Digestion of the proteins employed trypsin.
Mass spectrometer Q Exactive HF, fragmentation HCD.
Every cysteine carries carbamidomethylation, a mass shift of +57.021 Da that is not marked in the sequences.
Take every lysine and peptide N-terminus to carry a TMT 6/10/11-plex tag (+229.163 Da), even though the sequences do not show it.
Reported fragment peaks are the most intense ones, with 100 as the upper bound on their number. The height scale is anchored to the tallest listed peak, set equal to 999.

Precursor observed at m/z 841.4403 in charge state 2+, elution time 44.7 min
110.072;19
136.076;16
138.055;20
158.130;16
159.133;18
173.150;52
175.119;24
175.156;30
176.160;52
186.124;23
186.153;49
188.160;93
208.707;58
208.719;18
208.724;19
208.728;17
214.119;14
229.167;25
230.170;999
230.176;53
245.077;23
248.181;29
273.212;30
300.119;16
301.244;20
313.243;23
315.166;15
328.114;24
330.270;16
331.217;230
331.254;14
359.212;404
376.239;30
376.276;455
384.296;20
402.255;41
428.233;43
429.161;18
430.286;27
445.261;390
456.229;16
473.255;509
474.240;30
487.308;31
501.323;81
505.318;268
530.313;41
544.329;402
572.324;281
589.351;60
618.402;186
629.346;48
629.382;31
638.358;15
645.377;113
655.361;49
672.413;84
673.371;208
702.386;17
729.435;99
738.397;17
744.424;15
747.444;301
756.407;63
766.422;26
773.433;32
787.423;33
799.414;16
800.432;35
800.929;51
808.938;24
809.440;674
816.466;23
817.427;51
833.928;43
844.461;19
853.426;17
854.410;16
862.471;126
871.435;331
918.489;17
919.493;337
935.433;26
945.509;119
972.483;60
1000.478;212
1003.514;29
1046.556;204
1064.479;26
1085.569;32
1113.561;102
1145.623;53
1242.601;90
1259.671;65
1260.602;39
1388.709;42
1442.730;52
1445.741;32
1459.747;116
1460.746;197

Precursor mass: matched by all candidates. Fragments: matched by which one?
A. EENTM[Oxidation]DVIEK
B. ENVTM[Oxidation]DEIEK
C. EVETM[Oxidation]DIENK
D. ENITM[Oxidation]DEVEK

Choose B, ENVTM[Oxidation]DEIEK.

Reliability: very strong
Assignments:
186.124: NV-CO internal
214.119: NV internal
230.170: cleaved tag
245.077: DE internal
315.166: NVT internal
331.217: a1
359.212: b1
376.276: y1
445.261: a2
456.229: b2-NH3
473.255: b2
487.308: y2-H2O
505.318: y2
544.329: a3
572.324: b3
618.402: y3
645.377: a4
655.361: b4-H2O
673.371: b4
729.435: y4-H2O
747.444: y4
756.407: b5-CH4SO
809.440: precursor-CH4SO++
844.461: y5-H2O
862.471: y5
871.435: b6-CH4SO
935.433: b6
945.509: y6-CH4SO
1000.478: b7-CH4SO
1046.556: y7-CH4SO
1064.479: b7
1113.561: b8-CH4SO
1145.623: y8-CH4SO
1242.601: b9-CH4SO
1259.671: y9-CH4SO